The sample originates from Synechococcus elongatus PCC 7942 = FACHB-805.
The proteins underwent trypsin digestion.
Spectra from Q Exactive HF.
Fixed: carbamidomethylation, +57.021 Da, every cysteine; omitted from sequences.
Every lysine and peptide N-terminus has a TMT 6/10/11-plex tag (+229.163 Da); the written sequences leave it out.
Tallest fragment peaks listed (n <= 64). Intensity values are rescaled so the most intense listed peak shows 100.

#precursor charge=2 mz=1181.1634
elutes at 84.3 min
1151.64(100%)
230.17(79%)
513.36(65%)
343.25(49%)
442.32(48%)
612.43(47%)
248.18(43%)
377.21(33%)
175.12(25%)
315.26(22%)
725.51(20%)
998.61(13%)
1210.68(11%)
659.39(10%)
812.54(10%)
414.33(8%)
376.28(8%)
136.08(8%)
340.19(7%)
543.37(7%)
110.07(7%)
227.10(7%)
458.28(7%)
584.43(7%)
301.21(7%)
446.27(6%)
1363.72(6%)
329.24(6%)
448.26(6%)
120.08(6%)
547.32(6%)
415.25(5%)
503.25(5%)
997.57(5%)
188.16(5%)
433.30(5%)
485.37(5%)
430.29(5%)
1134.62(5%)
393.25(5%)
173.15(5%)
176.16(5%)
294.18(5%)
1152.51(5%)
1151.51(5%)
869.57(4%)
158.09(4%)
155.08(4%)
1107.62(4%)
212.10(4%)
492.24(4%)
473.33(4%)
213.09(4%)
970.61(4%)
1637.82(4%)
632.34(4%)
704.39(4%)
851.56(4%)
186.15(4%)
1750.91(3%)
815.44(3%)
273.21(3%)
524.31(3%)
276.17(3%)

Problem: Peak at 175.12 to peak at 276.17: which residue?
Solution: The difference is 101.05, which corresponds to threonine (T), residue mass 101.05.

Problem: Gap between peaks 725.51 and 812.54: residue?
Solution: With a residue mass of 87.03, serine (S) matches the gap of 87.03.

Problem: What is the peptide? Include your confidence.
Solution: LVAVLSGEPDPGPPVVIDTTR
Confidence: 99%

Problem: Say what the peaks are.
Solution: y1+ at 175.12 | y2+ at 276.17 | y3+ at 377.21 | y4+ at 492.24 | y6+ at 704.39 | y9+ at 997.57 | y11+ at 1151.64 | y13+ at 1363.72 | b1+ at 343.25 | b2+ at 442.32 | b3+ at 513.36 | b4+ at 612.43 | b5+ at 725.51 | b6+ at 812.54 | b7+ at 869.57 | b8+ at 998.61 | b10+ at 1210.68 | y1-NH3+ at 158.09 | y11-NH3+ at 1134.62 | b7-H2O+ at 851.56 | a1+ at 315.26 | a2+ at 414.33 | a3+ at 485.37 | a4+ at 584.43 | a8+ at 970.61 | internal PG at 155.08 | internal PD at 213.09 | internal EP at 227.10 | internal PPV at 294.18 | internal PPVV at 393.25 | internal PGPPV at 448.26 | internal PGPPVV at 547.32 | whole tag at 230.17

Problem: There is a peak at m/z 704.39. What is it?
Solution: The peak at m/z 704.39 is assigned to y6+, which represents the last 6 residues (VIDTTR), charge 1+.

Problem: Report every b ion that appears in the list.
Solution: b1, b2, b3, b4, b5, b6, b7, b8 and b10.